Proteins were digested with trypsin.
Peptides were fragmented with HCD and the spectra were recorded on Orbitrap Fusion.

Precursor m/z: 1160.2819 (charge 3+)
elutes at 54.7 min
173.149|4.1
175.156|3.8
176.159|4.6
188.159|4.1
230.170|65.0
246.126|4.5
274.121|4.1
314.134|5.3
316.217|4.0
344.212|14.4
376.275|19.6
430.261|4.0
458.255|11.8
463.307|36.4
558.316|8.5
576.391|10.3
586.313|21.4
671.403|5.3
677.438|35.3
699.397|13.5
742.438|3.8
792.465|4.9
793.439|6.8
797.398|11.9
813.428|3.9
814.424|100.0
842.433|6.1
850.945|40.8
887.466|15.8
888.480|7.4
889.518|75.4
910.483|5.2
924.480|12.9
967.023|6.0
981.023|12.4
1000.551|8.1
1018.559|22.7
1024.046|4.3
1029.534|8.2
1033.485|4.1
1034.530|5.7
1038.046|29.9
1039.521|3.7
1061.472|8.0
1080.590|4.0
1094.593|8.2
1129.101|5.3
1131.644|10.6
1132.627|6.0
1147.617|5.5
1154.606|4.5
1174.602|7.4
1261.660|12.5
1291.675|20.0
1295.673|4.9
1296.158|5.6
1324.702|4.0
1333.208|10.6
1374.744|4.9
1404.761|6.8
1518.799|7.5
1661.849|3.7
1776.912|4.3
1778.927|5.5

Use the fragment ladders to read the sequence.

The 3+ precursor ion, m/z 1160.2819, has neutral mass 3477.824 Da.

y-ion series, C-terminus onward, starting at 19.018 (water plus a proton):
y1 376.275: +357.257 = K(+229.16)
y2 463.307: +87.032 = S
y3 576.391: +113.084 = L/I
y4 677.438: +101.047 = T
y5 792.465: +115.027 = D
y6 889.518: +97.053 = P
y7 1018.559: +129.041 = E
y8 1131.644: +113.085 = L/I
y9 1291.675: +160.031 = C(+57.02)
y10 1404.761: +113.086 = L/I
y11 1518.799: +114.038 = N
End of the y ladder to MH+: 1960.03 = an unread stretch

b series read N-terminus first; origin at a proton (1.007):
b1 344.212: +343.205 = N with the terminal +229.16
b2 458.255: +114.043 = N
b3 586.313: +128.058 = Q
b4 699.397: +113.084 = L/I
b5 814.424: +115.027 = D

Between the cleavages of b 814.424 and y 1518.799, by the precursor mass: 1146.62 = an unread stretch

Partial sequence: [TMT6plex]-NNQLD(1146.62 Da)NLC[Carbamidomethyl]LEPDTLSK[TMT6plex]. L = Leu or Ile.

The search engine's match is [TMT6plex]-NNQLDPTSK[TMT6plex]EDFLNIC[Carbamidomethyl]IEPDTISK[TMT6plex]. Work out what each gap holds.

The gap of 1146.62 is PTSK[TMT6plex]EDFL, calculated 1146.612.
The peptide's calculated mass is 3477.827 Da.

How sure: firm
Marked peaks: 230.170 (tag ion); 246.126 (internal-IC[Carbamidomethyl]-CO); 274.121 (internal-IC[Carbamidomethyl]); 314.134 (internal-DPT); 316.217 (a1); 344.212 (b1); 376.275 (y1); 430.261 (a2); 458.255 (b2); 463.307 (y2); 558.316 (a3); 576.391 (y3); 586.313 (b3); 671.403 (a4); 677.438 (y4); 699.397 (b4); 792.465 (y5); 793.439 (b10++); 797.398 (b5-NH3); 814.424 (b5); 842.433 (b11-NH3++); 850.945 (b11++); 887.466 (internal-PTSK[TMT6plex]ED); 889.518 (y6); 924.480 (b12++); 981.023 (b13++); 1000.551 (y7-H2O); 1018.559 (y7); 1029.534 (b14-NH3++); 1038.046 (b14++); 1094.593 (b15++); 1131.644 (y8); 1154.606 (p-NH3+++); 1174.602 (b16++); 1291.675 (y9); 1295.673 (b18++); 1324.702 (y19-NH3++); 1333.208 (y19++); 1404.761 (y10); 1518.799 (y11)